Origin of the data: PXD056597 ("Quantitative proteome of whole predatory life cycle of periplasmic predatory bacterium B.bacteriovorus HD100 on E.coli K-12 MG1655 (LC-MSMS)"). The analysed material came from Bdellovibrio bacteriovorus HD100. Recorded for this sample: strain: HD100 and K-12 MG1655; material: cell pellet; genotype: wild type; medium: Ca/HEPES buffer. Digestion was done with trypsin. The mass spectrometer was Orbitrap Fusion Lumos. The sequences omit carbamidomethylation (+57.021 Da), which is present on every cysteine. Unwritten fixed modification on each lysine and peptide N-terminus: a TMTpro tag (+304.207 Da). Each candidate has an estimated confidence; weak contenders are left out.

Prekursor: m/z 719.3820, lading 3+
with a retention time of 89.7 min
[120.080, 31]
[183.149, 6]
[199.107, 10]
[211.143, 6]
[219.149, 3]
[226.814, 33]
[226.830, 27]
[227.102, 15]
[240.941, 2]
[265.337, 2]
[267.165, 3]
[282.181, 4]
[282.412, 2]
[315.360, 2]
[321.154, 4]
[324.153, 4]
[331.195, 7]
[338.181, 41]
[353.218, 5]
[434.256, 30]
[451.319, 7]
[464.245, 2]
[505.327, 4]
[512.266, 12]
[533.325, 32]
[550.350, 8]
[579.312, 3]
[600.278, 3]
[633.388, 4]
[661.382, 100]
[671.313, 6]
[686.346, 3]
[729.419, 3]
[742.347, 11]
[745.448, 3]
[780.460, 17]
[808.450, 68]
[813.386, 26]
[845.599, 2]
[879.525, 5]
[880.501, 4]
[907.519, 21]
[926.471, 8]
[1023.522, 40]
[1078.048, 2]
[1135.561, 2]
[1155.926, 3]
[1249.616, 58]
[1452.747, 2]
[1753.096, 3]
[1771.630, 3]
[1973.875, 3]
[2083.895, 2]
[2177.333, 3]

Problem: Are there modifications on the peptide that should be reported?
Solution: No modification to report.

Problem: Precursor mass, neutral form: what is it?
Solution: By the relation M = (m/z − 1.00728) × 3, M is 2155.124 Da.

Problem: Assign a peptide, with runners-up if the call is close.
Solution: EVQFVPEPLAAAFDYR, 99%

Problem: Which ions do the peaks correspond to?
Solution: 120.080: Imm-F, 183.149: PL-CO internal, 199.107: PE-CO internal, 211.143: PL internal, 227.102: PE internal, 282.181: PLA internal, 321.154: y2-NH3, 324.153: PEP internal, 338.181: y2, 353.218: PLAA internal, 434.256: b1, 505.327: a2, 512.266: y9²⁺, 533.325: b2, 579.312: PEPLAA internal, 600.278: y4, 633.388: a3, 661.382: b3, 671.313: y5, 742.347: y6, 780.460: a4, 808.450: b4, 813.386: y7, 879.525: a5, 907.519: b5, 926.471: y8, 1023.522: y9, 1249.616: y11

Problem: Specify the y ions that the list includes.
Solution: y2, y4, y5, y6, y7, y8, y9 and y11.

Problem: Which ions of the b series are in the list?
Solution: b1, b2, b3, b4 and b5.